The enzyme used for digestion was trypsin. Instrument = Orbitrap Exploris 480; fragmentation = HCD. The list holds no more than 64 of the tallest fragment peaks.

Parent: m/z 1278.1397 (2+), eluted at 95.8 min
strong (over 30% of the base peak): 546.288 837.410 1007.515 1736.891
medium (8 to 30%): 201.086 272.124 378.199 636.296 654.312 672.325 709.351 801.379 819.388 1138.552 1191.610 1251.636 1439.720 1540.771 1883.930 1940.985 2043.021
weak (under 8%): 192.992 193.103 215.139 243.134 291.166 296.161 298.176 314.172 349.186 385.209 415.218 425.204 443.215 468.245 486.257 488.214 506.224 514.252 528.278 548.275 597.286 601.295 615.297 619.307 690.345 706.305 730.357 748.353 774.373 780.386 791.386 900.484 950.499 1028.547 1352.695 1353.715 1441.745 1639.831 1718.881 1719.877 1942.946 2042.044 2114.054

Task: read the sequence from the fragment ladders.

The 2+ precursor at m/z 1278.1397 corresponds to a neutral mass of 2554.265 Da.

y ions, from the C-terminus, starting at water plus a proton (19.018):
y(n) 291.166: +272.148 = an unresolved gap
y(n) 378.199: +87.033 = S
y(n) 546.288: +168.089 = a gap (could be A + P, in either order)
y(n) 709.351: +163.063 = Y
y(n) 780.386: +71.035 = A
y(n) 837.410: +57.024 = G
y(n) 950.499: +113.089 = L/I
y(n) 1007.515: +57.016 = G
y(n) 1138.552: +131.037 = M
y(n) 1251.636: +113.084 = L/I
y(n) 1352.695: +101.059 = T
y(n) 1439.720: +87.025 = S
y(n) 1540.771: +101.051 = T
y(n) 1639.831: +99.060 = V
y(n) 1736.891: +97.060 = P
y(n) 1940.985: +204.094 = a gap (could be F + G, in either order)
y(n) 2042.044: +101.059 = T
Final y -> MH+: 513.23 = an unresolved gap

The b ions, taken from the N-terminus, build up from a proton (1.007):
b2 243.134: +242.127 = a gap (could be E + L/I, or K + N, in either order)
b3 314.172: +71.038 = A
b4 443.215: +129.043 = E
b5 514.252: +71.037 = A
b6 615.297: +101.045 = T
b7 672.325: +57.028 = G
b8 819.388: +147.063 = F
b(n) 1718.881: +899.493 = an unresolved gap

So far the sequence reads [gap 242.127]AEATGFPVTSTLMGLGAY[gap 168.089]S[gap 272.148], with masses in place of the unread parts. L is written for L/I.

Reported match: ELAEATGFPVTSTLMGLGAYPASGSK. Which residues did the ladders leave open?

242.127 = EL (calculated 242.127)
168.089 = PA (calculated 168.090)
272.148 = GSK (calculated 272.148)
Whole peptide: calculated 2554.263 Da, measured 2554.265.

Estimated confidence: very strong
Ion assignments: 201.09 [int(AE)] | 215.14 [a2] | 243.13 [b2] | 272.12 [int(AEA)] | 291.17 [y3] | 296.16 [b3-18] | 298.18 [int(PVT)] | 314.17 [b3] | 378.20 [y4] | 385.21 [int(LAEA)] | 415.22 [a4] | 425.20 [b4-18] | 443.22 [b4] | 486.26 [a5] | 514.25 [b5] | 528.28 [y6-18] | 546.29 [y6] | 597.29 [b6-18] | 615.30 [b6] | 654.31 [b7-18] | 672.33 [b7] | 709.35 [y7] | 780.39 [y8] | 801.38 [b8-18] | 819.39 [b8] | 837.41 [y9] | 950.50 [y10] | 1007.52 [y11] | 1138.55 [y12] | 1251.64 [y13] | 1352.70 [y14] | 1439.72 [y15] | 1540.77 [y16] | 1639.83 [y17] | 1718.88 [b17] | 1719.88 [y18-17] | 1736.89 [y18] | 1883.93 [y19] | 1940.99 [y20] | 2042.04 [y21]